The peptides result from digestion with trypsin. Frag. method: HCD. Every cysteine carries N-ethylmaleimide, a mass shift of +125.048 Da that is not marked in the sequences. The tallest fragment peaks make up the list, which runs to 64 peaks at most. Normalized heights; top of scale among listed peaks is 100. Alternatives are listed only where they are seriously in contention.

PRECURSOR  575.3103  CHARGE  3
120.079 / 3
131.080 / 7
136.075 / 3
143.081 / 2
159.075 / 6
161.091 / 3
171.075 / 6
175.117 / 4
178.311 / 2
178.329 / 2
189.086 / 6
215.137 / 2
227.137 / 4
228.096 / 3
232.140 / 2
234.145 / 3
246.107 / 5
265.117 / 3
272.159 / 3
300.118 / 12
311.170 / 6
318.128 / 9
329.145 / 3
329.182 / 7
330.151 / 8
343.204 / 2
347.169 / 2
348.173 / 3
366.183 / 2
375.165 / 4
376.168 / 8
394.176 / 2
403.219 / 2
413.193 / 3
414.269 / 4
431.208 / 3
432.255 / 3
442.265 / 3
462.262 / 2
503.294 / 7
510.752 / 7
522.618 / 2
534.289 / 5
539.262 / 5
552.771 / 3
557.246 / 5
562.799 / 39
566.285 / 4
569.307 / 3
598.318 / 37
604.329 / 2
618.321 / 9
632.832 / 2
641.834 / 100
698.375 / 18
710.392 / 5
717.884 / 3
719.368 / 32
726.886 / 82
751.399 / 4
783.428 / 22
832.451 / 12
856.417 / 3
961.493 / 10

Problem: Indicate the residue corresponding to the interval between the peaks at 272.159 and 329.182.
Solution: A residue mass of 57.021, that of glycine (G), matches the observed gap of 57.023.

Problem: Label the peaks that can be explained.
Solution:
y(1) +R: 175.12
y(7): 710.39
y(9)++ +GR: 462.26
y(11)++ +GS: 534.29
y(12)++ +G: 562.80
y(13)++ +A: 598.32
y(14)++ +S: 641.83
y(15)++ +L: 698.38
y(16)++ +G: 726.89
y(17)++ +L: 783.43
y(17)+++: 522.62
b(2) +SA: 159.08
b(3) +L: 272.16
b(4) +G: 329.18
b(5) +L: 442.27
y(14)-H2O++: 632.83
y(16)-H2O++: 717.88
b(4)-H2O: 311.17
a(2): 131.08
a(5): 414.27
prec-H2O+++: 569.31

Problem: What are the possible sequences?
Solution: SALGLSAGGSGRPGGVPQR
Reliability: firm
Also possible: none found